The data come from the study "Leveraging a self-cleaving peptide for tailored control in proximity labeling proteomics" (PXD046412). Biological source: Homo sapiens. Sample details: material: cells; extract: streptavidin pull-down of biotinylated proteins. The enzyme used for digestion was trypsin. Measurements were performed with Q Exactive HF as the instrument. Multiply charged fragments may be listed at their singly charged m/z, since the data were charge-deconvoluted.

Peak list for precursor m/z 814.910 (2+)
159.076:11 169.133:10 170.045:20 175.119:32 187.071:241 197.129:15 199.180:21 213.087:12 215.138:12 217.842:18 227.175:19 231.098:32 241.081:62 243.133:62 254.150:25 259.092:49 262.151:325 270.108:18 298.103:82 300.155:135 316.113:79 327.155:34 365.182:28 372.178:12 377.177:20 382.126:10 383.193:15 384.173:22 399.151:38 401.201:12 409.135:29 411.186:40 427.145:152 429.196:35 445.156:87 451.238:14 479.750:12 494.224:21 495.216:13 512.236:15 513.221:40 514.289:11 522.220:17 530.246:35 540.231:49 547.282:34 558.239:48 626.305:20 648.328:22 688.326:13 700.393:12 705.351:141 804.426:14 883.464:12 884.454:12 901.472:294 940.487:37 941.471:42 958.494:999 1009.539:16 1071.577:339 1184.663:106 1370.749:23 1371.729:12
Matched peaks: y1 +R = 175.12; y2 +S = 262.15; y3 +D = 377.18; y5 +GL = 547.28; y6 +T = 648.33; y7 +G = 705.35; y8 +V = 804.43; y9 +P = 901.47; y9^2+ = 451.24; y10 +G = 958.49; y10^2+ = 479.75; y11 +I = 1071.58; y12 +L = 1184.66; b2 +EE = 259.09; b3 +G = 316.11; b4 +E = 445.16; b5 +L = 558.24; y7-NH3 = 688.33; y9-H2O = 883.46; y9-NH3 = 884.45; y10-H2O = 940.49; y10-NH3 = 941.47; b2-H2O = 241.08; b3-H2O = 298.10; b4-H2O = 427.15; b5-H2O = 540.23; a2 = 231.10; a5 = 530.25; GT internal = 159.08; PV-CO internal = 169.13; EG internal = 187.07; PV internal = 197.13; LI-CO internal = 199.18; EL-CO internal = 215.14; LI internal = 227.18; EL internal = 243.13; GPV internal = 254.15; GEL internal = 300.16; EGEL internal = 429.20
Peptide call: EEGELIGPVGTGLDSR
Certainty: 99%
Mods: none
Monoisotopic mass: 1627.8053 Da
Explained intensity: 88%
Bond coverage: 13 of 15
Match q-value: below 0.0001
Species: Homo sapiens
Precursor neutral mass: 1627.805 Da
Order taken from the database: G12-L13